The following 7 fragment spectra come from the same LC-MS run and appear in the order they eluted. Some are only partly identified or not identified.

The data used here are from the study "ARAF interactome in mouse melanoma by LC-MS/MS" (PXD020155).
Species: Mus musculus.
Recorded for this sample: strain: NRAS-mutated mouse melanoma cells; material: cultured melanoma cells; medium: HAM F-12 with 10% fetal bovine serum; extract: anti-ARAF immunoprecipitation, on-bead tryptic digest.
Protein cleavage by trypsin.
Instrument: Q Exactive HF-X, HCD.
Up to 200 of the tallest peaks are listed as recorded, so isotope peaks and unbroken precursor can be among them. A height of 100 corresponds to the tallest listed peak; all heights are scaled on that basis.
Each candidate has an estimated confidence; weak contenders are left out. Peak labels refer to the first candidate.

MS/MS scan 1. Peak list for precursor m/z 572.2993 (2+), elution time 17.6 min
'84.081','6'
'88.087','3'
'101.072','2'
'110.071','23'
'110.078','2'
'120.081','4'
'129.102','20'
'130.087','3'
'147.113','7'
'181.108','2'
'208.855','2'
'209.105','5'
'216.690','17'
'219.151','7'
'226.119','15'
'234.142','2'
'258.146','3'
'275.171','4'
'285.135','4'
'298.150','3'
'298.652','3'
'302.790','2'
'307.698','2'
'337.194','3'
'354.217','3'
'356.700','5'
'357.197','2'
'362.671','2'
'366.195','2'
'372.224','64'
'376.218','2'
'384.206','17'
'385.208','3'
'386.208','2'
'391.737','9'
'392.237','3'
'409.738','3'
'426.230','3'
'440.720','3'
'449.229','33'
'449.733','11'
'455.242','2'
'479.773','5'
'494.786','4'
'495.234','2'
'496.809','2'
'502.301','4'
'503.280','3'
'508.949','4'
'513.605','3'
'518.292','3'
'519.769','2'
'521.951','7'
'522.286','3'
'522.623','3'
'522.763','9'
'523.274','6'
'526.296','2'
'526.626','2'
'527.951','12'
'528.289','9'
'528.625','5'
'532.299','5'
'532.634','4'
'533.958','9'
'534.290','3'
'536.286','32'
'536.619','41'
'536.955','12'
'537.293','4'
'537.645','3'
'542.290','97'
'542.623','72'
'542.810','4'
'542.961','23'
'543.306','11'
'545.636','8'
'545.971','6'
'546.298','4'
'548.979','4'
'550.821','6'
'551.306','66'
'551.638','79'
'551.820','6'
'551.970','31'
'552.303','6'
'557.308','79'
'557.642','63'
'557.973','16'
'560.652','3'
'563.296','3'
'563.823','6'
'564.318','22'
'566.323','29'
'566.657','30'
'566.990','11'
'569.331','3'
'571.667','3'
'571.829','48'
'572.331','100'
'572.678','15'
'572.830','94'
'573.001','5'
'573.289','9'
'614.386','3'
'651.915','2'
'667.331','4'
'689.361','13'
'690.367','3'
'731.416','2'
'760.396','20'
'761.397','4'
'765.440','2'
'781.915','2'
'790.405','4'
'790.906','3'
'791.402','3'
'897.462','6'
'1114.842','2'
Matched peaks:
ion	m/z
imm. K-NH3	84.081
imm. Q	101.072
imm. H	110.071
imm. F	120.081
y1-H2O	129.102
y1-NH3	130.087
y1	147.113
a2	219.151
y2-NH3	258.146
y2	275.171
b6-H2O++	298.150
b7-NH3++	362.671
b3-H2O	366.195
b3	384.206
b3 isotope	385.208
y8-NH3++	440.720
y8++	449.229
y8++ isotope	449.733
b4	455.242
y9++	522.763
precursor-H2O++	563.296
y6	689.361
y6 isotope	690.367
y7	760.396
y7 isotope	761.397
y8	897.462
Peptide: VFHAGTQQQK
Assignment confidence: 90%
Protein's organism: Mus musculus; Precursor neutral mass: 1142.584 Da

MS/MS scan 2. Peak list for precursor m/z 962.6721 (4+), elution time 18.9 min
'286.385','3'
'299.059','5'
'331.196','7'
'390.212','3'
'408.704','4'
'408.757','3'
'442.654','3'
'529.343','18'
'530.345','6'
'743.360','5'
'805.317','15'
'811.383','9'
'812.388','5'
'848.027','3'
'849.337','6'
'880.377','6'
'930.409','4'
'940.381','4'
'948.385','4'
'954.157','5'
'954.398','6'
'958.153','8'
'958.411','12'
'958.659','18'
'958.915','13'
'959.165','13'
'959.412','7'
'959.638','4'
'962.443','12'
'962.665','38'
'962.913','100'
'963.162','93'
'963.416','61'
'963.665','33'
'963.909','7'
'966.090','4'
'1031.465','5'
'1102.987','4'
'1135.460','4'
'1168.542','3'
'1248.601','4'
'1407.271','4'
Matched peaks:
ion	m/z
y3	331.196
y7	743.360
b8-NH3	849.337
b16++	880.377
y35++++	930.409
b17-NH3++	940.381
precursor-H2O++++	958.153
precursor-NH3++++	958.411
precursor-NH3++++ isotope	958.659
precursor-NH3++++ 2nd isotope	958.915
precursor-NH3++++ 3rd isotope	959.165
precursor++++	962.665
precursor++++ isotope	962.913
precursor++++ 2nd isotope	963.162
precursor++++ 3rd isotope	963.416
y10	1031.465
y11	1168.542
Peptide: ERDGGTSYSPQENSHNHSALHSSNSHSSNPSNNPSK
Assignment confidence: 60%
Precursor neutral mass: 3846.659 Da

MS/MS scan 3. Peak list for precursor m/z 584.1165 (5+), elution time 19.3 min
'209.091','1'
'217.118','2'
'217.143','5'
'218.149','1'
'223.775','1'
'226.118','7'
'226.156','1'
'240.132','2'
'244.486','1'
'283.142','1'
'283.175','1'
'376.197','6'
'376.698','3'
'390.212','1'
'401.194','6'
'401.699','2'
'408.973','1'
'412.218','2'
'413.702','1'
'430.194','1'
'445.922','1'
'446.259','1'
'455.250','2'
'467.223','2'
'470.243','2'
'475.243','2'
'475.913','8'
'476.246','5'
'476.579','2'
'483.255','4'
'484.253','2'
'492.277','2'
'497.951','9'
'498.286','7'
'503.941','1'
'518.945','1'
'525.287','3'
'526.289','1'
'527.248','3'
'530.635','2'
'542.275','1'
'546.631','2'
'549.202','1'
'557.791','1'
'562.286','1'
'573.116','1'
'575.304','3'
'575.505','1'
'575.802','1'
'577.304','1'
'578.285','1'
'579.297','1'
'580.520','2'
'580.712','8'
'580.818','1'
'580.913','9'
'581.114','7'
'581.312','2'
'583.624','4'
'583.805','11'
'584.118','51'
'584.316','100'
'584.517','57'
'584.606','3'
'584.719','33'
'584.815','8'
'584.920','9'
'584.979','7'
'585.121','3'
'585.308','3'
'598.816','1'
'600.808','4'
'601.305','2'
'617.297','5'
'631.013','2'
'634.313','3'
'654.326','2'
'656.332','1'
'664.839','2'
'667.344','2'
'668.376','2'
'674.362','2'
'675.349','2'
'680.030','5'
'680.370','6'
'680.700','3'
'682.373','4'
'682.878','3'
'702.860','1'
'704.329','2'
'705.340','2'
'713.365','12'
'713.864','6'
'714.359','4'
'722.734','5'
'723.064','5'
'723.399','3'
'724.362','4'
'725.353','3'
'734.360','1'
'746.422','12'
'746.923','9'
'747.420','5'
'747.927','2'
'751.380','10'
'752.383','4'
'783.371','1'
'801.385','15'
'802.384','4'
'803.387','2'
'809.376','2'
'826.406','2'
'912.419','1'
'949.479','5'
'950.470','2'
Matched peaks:
ion	m/z
int. PQ	226.118
int. KP	226.156
y6++	376.197
y6++ isotope	376.698
b11+++	455.250
y12+++	475.913
y12+++ isotope	476.246
y12+++ 2nd isotope	476.579
b12+++	497.951
b12+++ isotope	498.286
y4	525.287
y4 isotope	526.289
b9-H2O++	575.304
b9-H2O++ isotope	575.802
precursor-H2O^5	580.520
precursor-NH3^5	580.712
precursor-NH3^5 isotope	580.913
precursor-NH3^5 2nd isotope	581.114
precursor-NH3^5 3rd isotope	581.312
precursor^5	584.118
precursor^5 isotope	584.316
precursor^5 2nd isotope	584.517
precursor^5 3rd isotope	584.719
y10++	600.808
y10++ isotope	601.305
b16+++	631.013
y5	654.326
y11-NH3++	656.332
y11++	664.839
int. PQSSFK	675.349
b17+++	680.030
b17+++ isotope	680.370
b17+++ 2nd isotope	680.700
b11++	682.373
b11++ isotope	682.878
y12++	713.365
y12++ isotope	713.864
b18+++	722.734
b18+++ isotope	723.064
b18+++ 2nd isotope	723.399
y6-NH3	734.360
b12++	746.422
b12++ isotope	746.923
b12++ 2nd isotope	747.420
b12++ 3rd isotope	747.927
y6	751.380
y6 isotope	752.383
Peptide: REERPENKKPVKPQSSFKPENHVR
Assignment confidence: 90%
Protein's organism: Mus musculus; Precursor neutral mass: 2915.546 Da

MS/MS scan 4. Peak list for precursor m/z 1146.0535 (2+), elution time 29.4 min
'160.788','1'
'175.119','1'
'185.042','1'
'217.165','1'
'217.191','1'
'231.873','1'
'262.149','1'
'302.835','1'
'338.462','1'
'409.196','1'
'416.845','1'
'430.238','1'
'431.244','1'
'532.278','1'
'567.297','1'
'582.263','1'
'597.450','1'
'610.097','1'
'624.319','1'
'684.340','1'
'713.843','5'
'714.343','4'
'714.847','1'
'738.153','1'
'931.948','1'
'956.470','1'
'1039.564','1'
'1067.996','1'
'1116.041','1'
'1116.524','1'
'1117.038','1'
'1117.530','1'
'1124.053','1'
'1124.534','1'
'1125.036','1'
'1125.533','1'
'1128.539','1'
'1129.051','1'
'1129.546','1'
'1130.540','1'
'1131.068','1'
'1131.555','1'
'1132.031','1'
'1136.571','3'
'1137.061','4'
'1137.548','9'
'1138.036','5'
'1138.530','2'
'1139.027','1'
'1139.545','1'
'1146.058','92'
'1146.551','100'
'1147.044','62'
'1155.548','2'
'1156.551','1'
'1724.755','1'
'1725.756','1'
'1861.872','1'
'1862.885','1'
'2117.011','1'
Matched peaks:
ion	m/z
y1	175.119
y2	262.149
y4	430.238
y4 isotope	431.244
b5-H2O	532.278
y5	567.297
y6	624.319
y14++	713.843
y14++ isotope	714.343
y14++ 2nd isotope	714.847
y10	956.470
b10	1136.571
precursor-NH3++	1137.548
precursor++	1146.058
precursor++ isotope	1146.551
precursor++ 2nd isotope	1147.044
y12	1155.548
y12 isotope	1156.551
b18	1861.872
b18 isotope	1862.885
b21	2117.011
Peptide: IYTTALSDRDQAGSSTGHPASR
Assignment confidence: 90%
Protein's organism: Mus musculus; Precursor neutral mass: 2290.092 Da

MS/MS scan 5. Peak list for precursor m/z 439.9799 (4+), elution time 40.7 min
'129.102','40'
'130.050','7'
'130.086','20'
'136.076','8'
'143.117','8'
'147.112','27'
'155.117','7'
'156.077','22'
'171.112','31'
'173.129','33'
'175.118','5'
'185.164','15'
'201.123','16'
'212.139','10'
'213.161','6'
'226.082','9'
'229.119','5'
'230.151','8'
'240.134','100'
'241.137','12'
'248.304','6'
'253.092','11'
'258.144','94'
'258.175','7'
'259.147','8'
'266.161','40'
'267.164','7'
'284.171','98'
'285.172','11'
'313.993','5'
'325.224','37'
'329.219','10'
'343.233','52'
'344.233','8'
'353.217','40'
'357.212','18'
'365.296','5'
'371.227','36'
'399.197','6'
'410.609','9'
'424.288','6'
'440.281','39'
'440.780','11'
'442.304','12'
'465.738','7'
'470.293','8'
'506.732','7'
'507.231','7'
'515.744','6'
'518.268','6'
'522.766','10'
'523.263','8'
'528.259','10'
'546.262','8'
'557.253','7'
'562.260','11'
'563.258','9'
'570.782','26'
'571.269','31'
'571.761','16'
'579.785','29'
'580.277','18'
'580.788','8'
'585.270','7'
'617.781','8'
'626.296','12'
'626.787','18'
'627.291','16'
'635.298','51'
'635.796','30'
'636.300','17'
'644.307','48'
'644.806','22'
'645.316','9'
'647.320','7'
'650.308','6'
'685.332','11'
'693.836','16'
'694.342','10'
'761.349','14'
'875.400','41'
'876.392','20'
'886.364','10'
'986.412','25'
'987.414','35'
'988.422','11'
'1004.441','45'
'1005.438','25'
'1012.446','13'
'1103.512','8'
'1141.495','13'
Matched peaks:
ion	m/z
y1-H2O	129.102
y1-NH3	130.086
a2	143.117
y1	147.112
b2	171.112
int. SL-CO	173.129
int. LV-CO	185.164
int. SL	201.123
int. LV	213.161
int. VE	229.119
a3	230.151
b3-H2O	240.134
b3-H2O isotope	241.137
int. DH	253.092
b3	258.144
b3 isotope	259.147
y2-H2O	266.161
y2-H2O isotope	267.164
y2	284.171
y2 isotope	285.172
a4	343.233
a4 isotope	344.233
b4-H2O	353.217
int. GSLV	357.212
b4	371.227
y3	399.197
a5	442.304
y7++	465.738
b5	470.293
int. RVFD	518.268
y8++	522.766
y8++ isotope	523.263
y4-H2O	528.259
y4	546.262
y9-H2O++	570.782
y9-NH3++	571.269
y9++	579.785
y10-H2O++	635.298
y10-H2O++ isotope	635.796
y10-H2O++ 2nd isotope	636.300
y10++	644.307
y10++ isotope	644.806
y11-NH3++	685.332
y11++	693.836
y11++ isotope	694.342
Peptide: LGSLVENNERVFDHK
Assignment confidence: 99%
Protein's organism: Mus musculus; Precursor neutral mass: 1755.890 Da

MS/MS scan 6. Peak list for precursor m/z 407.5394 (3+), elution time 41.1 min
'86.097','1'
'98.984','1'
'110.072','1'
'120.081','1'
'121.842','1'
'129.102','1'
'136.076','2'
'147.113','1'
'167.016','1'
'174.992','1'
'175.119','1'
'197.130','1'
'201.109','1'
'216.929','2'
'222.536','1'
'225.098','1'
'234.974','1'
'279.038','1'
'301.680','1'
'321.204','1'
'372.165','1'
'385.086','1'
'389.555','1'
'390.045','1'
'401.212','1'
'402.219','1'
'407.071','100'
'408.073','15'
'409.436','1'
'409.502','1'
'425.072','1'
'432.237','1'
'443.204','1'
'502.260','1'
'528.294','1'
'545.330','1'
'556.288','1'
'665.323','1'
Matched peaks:
ion	m/z
imm. L/I	86.097
imm. H	110.072
imm. F	120.081
imm. Y	136.076
y1	175.119
y3++	201.109
b2	225.098
b3	372.165
y3	401.212
y3 isotope	402.219
b4	443.204
y4	502.260
a5	528.294
b5	556.288
y5	665.323
Peptide: HSFALYTPER
Assignment confidence: 99%
Protein's organism: Mus musculus; Precursor neutral mass: 1219.596 Da

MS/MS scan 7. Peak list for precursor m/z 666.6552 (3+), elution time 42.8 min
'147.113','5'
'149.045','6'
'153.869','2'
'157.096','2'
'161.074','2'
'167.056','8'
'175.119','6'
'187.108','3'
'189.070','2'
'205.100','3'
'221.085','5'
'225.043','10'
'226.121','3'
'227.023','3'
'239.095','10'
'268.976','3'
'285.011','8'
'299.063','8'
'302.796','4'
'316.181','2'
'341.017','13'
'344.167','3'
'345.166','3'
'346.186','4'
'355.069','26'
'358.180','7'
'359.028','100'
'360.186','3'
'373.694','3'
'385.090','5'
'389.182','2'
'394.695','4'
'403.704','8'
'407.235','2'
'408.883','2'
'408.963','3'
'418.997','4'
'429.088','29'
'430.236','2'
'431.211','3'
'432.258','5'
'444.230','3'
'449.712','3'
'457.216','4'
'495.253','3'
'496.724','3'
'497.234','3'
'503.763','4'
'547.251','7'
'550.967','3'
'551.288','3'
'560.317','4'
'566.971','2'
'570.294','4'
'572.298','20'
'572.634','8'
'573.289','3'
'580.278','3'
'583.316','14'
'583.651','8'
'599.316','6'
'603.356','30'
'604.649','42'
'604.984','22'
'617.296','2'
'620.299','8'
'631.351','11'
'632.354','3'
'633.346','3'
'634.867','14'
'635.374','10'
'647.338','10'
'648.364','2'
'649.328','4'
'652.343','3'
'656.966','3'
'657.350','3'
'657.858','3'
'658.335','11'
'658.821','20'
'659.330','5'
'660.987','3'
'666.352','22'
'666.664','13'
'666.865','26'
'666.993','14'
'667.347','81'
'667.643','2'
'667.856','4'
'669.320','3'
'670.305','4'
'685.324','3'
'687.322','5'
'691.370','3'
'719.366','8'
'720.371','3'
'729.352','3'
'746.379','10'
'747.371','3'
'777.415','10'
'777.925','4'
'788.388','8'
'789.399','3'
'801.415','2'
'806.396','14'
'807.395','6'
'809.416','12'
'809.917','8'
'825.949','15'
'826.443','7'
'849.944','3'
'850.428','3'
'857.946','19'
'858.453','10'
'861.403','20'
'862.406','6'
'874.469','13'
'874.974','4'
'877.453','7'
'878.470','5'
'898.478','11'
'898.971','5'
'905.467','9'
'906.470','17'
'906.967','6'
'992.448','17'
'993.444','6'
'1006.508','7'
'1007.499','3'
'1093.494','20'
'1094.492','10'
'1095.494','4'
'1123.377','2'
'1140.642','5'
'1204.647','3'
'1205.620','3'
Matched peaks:
ion	m/z
a2	161.074
y1	175.119
b2	189.070
y5++	316.181
b3	345.166
b6++	360.186
y6++	373.694
b7-H2O++	394.695
b7++	403.704
y7++	431.211
y3	432.258
b8-H2O++	444.230
b9-NH3++	495.253
y8++	496.724
b9++	503.763
y9++	547.251
y4	560.317
b5	620.299
y5	631.351
y5 isotope	632.354
precursor-NH3+++	660.987
a6	691.370
b6	719.366
b6 isotope	720.371
y6-NH3	729.352
y6	746.379
b7-H2O	788.388
b7-H2O isotope	789.399
b7	806.396
b7 isotope	807.395
y7	861.403
y7 isotope	862.406
b8	905.467
y8	992.448
y8 isotope	993.444
b9	1006.508
y9	1093.494
y9 isotope	1094.492
y9 2nd isotope	1095.494
Peptide: MGRFQVSVTMDDAQKER
Assignment confidence: 99%
Protein's organism: Mus musculus; Precursor neutral mass: 1996.944 Da